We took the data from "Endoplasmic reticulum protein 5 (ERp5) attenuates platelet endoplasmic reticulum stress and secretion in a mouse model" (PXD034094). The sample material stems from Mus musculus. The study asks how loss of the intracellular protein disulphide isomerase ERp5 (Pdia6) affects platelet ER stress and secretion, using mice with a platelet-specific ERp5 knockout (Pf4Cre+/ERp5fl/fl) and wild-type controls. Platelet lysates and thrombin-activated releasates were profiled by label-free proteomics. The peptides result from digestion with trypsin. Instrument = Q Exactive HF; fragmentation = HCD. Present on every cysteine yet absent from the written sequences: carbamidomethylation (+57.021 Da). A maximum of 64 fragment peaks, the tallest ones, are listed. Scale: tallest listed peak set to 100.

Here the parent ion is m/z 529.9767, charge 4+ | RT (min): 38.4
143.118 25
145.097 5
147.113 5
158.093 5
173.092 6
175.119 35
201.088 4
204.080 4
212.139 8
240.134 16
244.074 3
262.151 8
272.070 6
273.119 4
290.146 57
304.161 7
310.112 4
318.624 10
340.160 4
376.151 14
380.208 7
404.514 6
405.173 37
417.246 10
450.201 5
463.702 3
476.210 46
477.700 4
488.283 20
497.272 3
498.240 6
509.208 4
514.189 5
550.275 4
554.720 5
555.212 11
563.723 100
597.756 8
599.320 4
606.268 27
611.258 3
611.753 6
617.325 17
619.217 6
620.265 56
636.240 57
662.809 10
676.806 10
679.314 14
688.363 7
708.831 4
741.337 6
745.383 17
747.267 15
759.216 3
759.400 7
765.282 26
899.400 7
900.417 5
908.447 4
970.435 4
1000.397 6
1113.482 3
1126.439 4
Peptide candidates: {"[Delta:H(2)C(2)]-VNKECCHGDLLECADDR": 0.85}
Modified residues: an acetaldehyde adduct on the N-terminus | Precursor mass error: +0.2 ppm | Backbone bonds with an ion: 11 of 16 | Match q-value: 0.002 | Organism: Mus musculus | Observed mass: 2115.878 Da | Order not fixed by the main ion series: V1-N2, K3-E4, C5-H7, G8-D9
Peak annotations: y1-NH3 = 158.093, y1 = 175.119, a2 = 212.139, b2 = 240.134, y2-NH3 = 273.119, y2 = 290.146, y5-NH3(2+) = 310.112, y5(2+) = 318.624, b9(3+) = 376.151, y3 = 405.173, y4 = 476.210, b7(2+) = 477.700, b4 = 497.272, b9-H2O(2+) = 554.720, b9-NH3(2+) = 555.212, b9(2+) = 563.723, b10-H2O(2+) = 611.258, b10-NH3(2+) = 611.753, y5-NH3 = 619.217, b10(2+) = 620.265, y5 = 636.240, b11(2+) = 676.806, y6-H2O = 747.267, y6 = 765.282, b9 = 1126.439